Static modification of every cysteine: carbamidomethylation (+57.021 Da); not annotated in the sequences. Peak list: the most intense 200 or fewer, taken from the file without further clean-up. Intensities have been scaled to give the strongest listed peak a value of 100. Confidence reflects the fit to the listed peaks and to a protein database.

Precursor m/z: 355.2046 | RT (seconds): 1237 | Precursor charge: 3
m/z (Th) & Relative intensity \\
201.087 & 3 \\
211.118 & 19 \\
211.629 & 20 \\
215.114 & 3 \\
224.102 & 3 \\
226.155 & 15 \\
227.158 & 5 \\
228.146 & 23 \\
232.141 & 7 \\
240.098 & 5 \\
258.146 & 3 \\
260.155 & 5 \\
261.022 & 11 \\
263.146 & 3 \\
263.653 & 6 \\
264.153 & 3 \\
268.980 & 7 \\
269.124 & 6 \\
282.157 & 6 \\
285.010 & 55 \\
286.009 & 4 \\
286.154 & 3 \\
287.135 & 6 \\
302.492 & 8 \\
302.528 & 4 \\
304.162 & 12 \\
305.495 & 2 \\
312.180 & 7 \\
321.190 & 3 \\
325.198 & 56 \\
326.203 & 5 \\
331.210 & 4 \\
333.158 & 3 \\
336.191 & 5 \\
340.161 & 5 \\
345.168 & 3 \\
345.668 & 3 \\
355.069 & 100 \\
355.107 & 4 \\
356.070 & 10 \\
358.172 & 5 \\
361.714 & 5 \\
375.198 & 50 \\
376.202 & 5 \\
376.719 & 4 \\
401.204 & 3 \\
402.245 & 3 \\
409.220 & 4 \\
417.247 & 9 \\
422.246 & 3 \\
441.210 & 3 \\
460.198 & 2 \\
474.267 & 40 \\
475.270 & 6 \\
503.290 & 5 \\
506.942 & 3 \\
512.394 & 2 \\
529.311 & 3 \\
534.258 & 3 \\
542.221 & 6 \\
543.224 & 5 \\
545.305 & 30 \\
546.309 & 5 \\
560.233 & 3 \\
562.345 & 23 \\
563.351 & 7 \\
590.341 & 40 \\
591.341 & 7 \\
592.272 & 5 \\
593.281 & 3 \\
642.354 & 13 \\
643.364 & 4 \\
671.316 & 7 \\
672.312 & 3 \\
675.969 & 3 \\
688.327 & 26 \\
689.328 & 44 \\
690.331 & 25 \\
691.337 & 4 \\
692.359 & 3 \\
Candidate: ARPPPAVAER
Certainty: firm, 99%
Could also be: none in contention
Mods: none
Elemental formula: C46H78N16O13
Intensity explained: 44%
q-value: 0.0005
Source protein: BTB/POZ domain-containing protein 17 (BTBD17, A6NE02)
Location: 241-250
Protein's organism: Homo sapiens
Precursor neutral mass: 1062.592 Da
Residues whose order the peaks leave open: A1-R2, E9-R10
Assigned peaks: 304.16 is y2, 375.20 is y3, 474.27 is y4, 545.31 is y5, 642.35 is y6, 228.15 is b2, 325.20 is b3, 211.63 is b4++, 260.16 is b5++, 590.34 is b6, 286.15 is y2-H2O, 287.14 is y2-NH3, 358.17 is y3-NH3, 211.12 is b2-NH3, 562.35 is a6, 201.09 is AE internal, 326.20 is b3 isotope, 376.20 is y3 isotope, 475.27 is y4 isotope, 546.31 is y5 isotope, 563.35 is a6 isotope, 591.34 is b6 isotope

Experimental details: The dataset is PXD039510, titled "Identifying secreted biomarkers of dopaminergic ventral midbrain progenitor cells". Species sampled: Homo sapiens. Recorded for this sample: method: label-free LC-MS/MS, Q Exactive HF-X. The digest was prepared with trypsin. The fragmentation method was HCD.